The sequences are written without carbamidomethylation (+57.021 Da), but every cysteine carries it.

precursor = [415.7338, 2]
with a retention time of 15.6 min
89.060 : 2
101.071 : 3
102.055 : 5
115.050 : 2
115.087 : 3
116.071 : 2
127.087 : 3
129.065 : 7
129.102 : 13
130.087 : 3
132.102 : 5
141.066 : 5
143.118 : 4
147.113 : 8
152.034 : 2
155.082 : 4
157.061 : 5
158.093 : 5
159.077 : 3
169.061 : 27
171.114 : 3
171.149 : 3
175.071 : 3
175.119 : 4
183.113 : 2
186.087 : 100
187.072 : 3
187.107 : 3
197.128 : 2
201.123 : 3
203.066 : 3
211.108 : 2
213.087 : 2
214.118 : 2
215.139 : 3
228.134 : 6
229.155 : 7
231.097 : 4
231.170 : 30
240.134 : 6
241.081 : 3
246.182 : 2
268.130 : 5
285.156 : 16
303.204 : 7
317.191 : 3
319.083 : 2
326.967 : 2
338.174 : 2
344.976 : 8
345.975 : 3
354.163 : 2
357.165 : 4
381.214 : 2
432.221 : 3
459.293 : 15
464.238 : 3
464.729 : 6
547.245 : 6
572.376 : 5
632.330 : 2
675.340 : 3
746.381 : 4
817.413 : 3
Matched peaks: a1+ = 102.055; y1-H2O+ = 129.102; y1-NH3+ = 130.087; y1+ = 147.113; y2-NH3+ = 229.155; a2+ = 231.097; b2-H2O+ = 241.081; y2+ = 246.182; y3+ = 303.204; b3-H2O+ = 354.163; y5+ = 459.293; y6+ = 572.376
Call: EEIGVGVK (prob. 90%)
Mods: none; Molecular formula: C36H63N9O13; Monoisotopic mass: 829.4545 Da; Bond coverage: 5 of 7; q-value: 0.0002; Precursor neutral mass: 829.453 Da; Residues whose order the peaks leave open: G4-V5
Probable second peptide in the scan: SDVQAAKDDAAR/3 at m/z 416.20, with y1+ = 175.119; b2+ = 203.066; y3+ = 317.191; y4+ = 432.221; y5+ = 547.245; y6+ = 675.340; y7+ = 746.381; y8+ = 817.413

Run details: Digestion: trypsin. The mass spectrometer used was Orbitrap Exploris 240, with HCD as the fragmentation method.